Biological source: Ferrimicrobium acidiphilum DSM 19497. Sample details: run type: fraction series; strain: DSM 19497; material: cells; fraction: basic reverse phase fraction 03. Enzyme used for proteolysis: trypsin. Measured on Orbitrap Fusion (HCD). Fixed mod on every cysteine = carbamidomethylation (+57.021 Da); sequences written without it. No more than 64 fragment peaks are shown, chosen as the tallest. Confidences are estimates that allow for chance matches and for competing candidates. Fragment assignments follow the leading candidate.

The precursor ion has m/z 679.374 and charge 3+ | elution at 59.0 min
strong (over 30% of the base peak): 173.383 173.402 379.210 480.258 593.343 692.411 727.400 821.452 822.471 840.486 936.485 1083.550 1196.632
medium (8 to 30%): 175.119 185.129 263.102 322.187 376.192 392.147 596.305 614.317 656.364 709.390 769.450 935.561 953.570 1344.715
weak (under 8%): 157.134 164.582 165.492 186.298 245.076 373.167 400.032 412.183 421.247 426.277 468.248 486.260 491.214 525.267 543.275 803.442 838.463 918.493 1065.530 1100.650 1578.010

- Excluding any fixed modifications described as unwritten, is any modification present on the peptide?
  No, there is none to report.

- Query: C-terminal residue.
  Arginine, symbol R.

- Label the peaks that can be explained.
  175.12 = y1 +R | 322.19 = y2 +F | 379.21 = y3 +G | 480.26 = y4 +T | 593.34 = y5 +I | 692.41 = y6 +V | 821.45 = y7 +E | 936.49 = y8 +D | 1083.55 = y9 +F | 1196.63 = y10 +I | 185.13 = b2 +LA | 486.26 = b5 +TEA | 543.28 = b6 +G | 614.32 = b7 +A | 727.40 = b8 +L | 840.49 = b9 +L | 953.57 = b10 +I | 1344.72 = b13 +FDE | 803.44 = y7-H2O | 1065.53 = y9-H2O | 468.25 = b5-H2O | 525.27 = b6-H2O | 596.31 = b7-H2O | 709.39 = b8-H2O | 822.47 = b9-H2O | 935.56 = b10-H2O | 157.13 = a2 | 245.08 = int DE | 263.10 = int FD | 392.15 = int FDE | 491.21 = int FDEV

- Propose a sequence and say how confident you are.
  LATEAGALLIFDEVITGFR 99%

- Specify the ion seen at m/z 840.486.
  Identity of m/z 840.486: b9 - the first 9 residues (LATEAGALL), charge 1+.